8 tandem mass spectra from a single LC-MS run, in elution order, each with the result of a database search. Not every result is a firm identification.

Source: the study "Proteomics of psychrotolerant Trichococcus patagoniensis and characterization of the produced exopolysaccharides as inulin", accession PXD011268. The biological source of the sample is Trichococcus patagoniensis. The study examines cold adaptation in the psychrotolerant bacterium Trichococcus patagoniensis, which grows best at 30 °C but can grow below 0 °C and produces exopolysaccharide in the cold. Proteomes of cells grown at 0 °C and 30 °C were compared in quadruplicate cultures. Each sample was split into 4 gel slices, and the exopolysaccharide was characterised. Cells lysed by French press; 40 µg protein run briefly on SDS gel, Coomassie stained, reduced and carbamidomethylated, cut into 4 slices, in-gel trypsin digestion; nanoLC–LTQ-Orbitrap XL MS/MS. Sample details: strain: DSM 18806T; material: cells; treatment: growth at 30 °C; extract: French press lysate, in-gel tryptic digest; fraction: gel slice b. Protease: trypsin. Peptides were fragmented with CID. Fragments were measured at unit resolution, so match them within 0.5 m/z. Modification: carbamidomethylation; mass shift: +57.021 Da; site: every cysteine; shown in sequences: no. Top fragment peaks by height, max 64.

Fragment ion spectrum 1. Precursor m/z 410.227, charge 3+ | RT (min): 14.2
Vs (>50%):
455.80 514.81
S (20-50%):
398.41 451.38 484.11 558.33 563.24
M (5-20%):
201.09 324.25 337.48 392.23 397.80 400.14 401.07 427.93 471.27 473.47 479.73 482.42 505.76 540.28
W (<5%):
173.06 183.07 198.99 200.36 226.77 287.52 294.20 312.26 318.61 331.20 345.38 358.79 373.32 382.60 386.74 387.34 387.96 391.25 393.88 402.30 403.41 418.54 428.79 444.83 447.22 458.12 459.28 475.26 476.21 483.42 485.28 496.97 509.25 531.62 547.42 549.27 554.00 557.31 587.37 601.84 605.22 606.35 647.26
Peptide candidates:
1. LSSSPDRIPTR: secure, 98%
Monoisotopic mass: 1227.6571 Da; Matched intensity: 28%; Bonds covered: 4 of 10; Stretches of unproven order: S3-D6, R7-I8, P9-R11
Interpreted peaks:
y(9)(2+) 514.81
y(10)(2+) 558.33
y(9)-18(2+) 505.76
b(2) 201.09
y(3) 373.32
b(6) 587.37

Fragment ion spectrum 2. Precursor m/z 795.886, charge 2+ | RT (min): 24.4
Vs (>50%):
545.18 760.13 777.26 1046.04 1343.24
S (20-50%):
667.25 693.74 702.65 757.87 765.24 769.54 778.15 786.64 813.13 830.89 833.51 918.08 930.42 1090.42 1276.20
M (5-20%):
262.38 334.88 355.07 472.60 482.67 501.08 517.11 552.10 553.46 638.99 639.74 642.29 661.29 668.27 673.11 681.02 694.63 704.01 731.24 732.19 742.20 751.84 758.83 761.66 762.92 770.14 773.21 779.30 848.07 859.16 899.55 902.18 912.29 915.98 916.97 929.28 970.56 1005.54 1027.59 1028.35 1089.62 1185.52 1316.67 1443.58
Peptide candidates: no reliable match

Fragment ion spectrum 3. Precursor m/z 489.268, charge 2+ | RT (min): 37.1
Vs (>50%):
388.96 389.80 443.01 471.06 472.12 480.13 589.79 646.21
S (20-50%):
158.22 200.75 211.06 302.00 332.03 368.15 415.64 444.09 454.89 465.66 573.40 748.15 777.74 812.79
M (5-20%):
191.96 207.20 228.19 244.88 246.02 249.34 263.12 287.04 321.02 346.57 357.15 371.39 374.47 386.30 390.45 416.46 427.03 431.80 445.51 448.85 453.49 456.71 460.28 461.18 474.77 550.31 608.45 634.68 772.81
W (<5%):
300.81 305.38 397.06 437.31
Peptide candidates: no confident match

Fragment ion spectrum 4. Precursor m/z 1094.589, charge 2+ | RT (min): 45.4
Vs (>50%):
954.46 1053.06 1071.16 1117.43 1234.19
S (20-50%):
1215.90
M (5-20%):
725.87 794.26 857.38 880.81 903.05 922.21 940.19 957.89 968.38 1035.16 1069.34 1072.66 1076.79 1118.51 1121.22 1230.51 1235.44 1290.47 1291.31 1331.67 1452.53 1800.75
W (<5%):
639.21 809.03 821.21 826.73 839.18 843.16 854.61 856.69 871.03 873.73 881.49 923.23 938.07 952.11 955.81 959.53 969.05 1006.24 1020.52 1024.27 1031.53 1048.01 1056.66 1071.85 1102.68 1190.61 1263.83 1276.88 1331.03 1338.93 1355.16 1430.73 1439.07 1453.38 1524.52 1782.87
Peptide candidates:
1. LSELADEVTLYPQELVNVR: probable, 90%
Monoisotopic mass: 2187.1423 Da; Matched intensity: 53%; Bonds covered: 5 of 18; Stretches of unproven order: L1-E7, V8-T9, P12-V16, N17-R19
Interpreted peaks:
y(9) 1117.43
y(8) 954.46
b(11) 1234.19
b(10) 1071.16
y(11) or b(12) 1331.67
y(9) 13C 1118.51
y(7) or b(8) 857.38
y(10) 1230.51
b(9)-18 940.19
b(16) 1800.75
y(12) 1430.73
b(16)-18 1782.87

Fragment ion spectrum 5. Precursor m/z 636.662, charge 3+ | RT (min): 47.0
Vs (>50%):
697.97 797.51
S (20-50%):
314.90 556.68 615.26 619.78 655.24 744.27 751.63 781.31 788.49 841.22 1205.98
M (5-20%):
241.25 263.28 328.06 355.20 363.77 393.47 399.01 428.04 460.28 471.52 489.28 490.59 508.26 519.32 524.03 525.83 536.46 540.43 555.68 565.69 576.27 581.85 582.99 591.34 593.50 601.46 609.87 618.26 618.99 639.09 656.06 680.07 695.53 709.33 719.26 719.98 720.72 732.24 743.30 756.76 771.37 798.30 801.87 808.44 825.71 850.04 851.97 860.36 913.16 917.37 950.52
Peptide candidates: unknown

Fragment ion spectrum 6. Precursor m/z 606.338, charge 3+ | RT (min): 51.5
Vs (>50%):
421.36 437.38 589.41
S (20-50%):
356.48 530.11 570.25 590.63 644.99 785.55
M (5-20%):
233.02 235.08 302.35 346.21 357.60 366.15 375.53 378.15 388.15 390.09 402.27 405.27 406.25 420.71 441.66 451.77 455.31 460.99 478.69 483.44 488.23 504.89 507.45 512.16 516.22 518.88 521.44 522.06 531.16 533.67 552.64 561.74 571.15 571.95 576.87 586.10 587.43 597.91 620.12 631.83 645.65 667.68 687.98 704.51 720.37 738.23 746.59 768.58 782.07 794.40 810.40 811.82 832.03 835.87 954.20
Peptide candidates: no peptide assigned

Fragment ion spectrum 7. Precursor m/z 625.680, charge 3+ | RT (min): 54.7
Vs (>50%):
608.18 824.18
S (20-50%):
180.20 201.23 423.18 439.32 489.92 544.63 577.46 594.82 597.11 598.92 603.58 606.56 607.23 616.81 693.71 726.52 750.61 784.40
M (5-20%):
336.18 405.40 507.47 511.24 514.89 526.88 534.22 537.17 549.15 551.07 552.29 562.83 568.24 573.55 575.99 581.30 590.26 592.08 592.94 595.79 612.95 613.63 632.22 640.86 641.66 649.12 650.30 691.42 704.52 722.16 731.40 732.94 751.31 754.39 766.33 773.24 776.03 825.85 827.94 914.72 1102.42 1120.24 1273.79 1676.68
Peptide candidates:
1. DIFSMGARPIAILDSLR: secure, 99%
Monoisotopic mass: 1874.0084 Da; Matched intensity: 28%; Bonds covered: 9 of 16; Stretches of unproven order: D1-I2, S4-M5, P9-I12, S15-R17
Interpreted peaks:
y(15)(2+) 824.18
b(8)(2+) 439.32
y(5) 603.58
y(10)(2+) 577.46
a(2) 201.23
y(14)(2+) 750.61
b(13)(2+) 693.71
y(12)(2+) 641.66
y(11)(2+) 612.95
b(7) 722.16
b(14)(2+) 751.31

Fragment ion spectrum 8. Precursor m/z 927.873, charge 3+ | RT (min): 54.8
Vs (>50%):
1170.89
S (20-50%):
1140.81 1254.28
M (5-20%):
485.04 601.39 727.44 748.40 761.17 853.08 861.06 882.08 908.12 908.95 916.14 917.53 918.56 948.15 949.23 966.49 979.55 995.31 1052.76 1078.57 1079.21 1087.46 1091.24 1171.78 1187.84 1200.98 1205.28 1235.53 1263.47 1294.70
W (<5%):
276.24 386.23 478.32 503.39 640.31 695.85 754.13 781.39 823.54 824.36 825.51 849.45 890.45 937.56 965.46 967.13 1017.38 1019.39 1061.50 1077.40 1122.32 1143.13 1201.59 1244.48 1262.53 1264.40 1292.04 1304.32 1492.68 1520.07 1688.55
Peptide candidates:
1. LSLKPVADRLAELLGKEVTFVPETR: secure, 99%
Monoisotopic mass: 2780.5800 Da; Matched intensity: 43%; Bonds covered: 13 of 24; Stretches of unproven order: L1-S2, L3-K4, V6-D8, R9-L14, G15-K16, P22-E23
Interpreted peaks:
y(21)(2+) 1170.89
b(21)(2+) 1140.81
b(16)(2+) 853.08
y(10)-18 1187.84
b(17)(2+) 917.53
y(23)(3+) 861.06
y(6) 748.40
y(5) 601.39
y(17)(2+) 979.55
b(20)(2+) 1091.24
b(18)(2+) 967.13
y(11) 1262.53
y(9) 1077.40
y(20)(2+) 1122.32
y(2) 276.24
b(24)(2+) 1304.32
y(7) 849.45
b(14) 1520.07